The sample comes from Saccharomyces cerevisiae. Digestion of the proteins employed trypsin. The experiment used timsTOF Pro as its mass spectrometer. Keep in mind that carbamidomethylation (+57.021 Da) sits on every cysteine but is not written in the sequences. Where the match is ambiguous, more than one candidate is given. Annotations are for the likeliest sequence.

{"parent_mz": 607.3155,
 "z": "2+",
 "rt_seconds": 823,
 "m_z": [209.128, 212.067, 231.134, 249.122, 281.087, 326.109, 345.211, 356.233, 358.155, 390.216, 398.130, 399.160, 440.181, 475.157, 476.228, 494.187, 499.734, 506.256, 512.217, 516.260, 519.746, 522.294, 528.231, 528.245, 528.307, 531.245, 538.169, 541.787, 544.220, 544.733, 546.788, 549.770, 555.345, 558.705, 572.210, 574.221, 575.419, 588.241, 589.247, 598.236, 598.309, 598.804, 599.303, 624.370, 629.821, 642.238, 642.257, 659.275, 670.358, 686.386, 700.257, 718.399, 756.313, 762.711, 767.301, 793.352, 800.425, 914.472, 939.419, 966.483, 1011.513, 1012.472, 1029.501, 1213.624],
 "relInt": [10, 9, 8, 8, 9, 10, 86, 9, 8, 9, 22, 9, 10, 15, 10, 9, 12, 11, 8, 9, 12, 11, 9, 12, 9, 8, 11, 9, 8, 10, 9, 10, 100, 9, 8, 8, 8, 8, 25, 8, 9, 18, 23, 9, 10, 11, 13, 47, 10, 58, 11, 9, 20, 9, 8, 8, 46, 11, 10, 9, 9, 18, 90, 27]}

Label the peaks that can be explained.
555.345 y5, 1029.501 y9, 345.211 y3, 686.386 y6, 659.275 b6, 800.425 y7, 1213.624 parent, 599.303 parent-NH3²⁺ iso1, 598.804 parent-NH3²⁺, 1012.472 y9-NH3, 475.157 DNNM internal, 642.257 b6-NH3, 528.245 b5, 914.472 y8, 506.256 y9-H2O²⁺, 598.309 parent-H2O²⁺, 966.483 b9, 231.134 y2-NH3

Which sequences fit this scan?
AIDNNMPLPTK
Chance of being right: 99%

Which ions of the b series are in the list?
b5, b6 and b9.

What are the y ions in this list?
y3, y5, y6, y7, y8 and y9.

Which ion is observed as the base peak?
Ion: y5. m/z: 555.345. Corresponds to the last 5 residues (PLPTK), charge 1+.

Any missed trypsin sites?
No site was missed.